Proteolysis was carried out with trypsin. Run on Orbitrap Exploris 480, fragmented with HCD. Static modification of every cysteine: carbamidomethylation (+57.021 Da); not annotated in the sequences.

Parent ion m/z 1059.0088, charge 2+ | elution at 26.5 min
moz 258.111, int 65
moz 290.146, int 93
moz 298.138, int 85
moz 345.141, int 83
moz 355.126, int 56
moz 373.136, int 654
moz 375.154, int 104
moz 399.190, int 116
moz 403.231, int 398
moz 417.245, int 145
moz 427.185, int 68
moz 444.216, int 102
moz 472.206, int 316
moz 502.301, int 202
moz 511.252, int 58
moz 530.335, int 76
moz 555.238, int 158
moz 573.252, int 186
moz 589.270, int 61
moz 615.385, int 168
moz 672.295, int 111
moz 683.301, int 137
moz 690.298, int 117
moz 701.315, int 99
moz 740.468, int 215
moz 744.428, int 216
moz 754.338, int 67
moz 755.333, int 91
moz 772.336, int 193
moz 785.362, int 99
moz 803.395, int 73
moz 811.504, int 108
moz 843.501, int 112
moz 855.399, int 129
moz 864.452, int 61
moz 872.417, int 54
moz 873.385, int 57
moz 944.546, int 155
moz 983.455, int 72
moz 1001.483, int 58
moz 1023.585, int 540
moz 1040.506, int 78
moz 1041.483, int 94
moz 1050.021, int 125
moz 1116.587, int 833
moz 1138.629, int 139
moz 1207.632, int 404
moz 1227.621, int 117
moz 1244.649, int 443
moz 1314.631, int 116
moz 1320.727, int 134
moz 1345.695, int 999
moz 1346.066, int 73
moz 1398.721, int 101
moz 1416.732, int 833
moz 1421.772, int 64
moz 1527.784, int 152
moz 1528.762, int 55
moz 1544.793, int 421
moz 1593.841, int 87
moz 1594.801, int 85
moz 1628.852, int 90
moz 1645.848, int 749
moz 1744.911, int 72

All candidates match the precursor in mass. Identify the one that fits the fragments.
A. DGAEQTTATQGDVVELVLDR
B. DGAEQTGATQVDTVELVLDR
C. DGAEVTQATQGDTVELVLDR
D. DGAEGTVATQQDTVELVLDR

C: DGAEVTQATQGDTVELVLDR. Matched b and y ions stand at 8 for A, 9 for B, 20 for C and 11 for D.

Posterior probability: 0.90
Fragment ions: 290.146 -> y2+, 403.231 -> y3+, 502.301 -> y4+, 615.385 -> y5+, 744.428 -> y6+, 843.501 -> y7+, 944.546 -> y8+, 1116.587 -> y10+, 1244.649 -> y11+, 1345.695 -> y12+, 1416.732 -> y13+, 1544.793 -> y14+, 1645.848 -> y15+, 1744.911 -> y16+, 373.136 -> b4+, 472.206 -> b5+, 573.252 -> b6+, 701.315 -> b7+, 772.336 -> b8+, 873.385 -> b9+, 1227.621 -> y11-NH3+, 1398.721 -> y13-H2O+, 1527.784 -> y14-NH3+, 864.452 -> y16-NH3++, 355.126 -> b4-H2O+, 555.238 -> b6-H2O+, 683.301 -> b7-H2O+, 754.338 -> b8-H2O+, 755.333 -> b8-NH3+, 855.399 -> b9-H2O+, 983.455 -> b10-H2O+, 345.141 -> a4+, 1050.021 -> p-H2O++, 258.111 -> int. GAE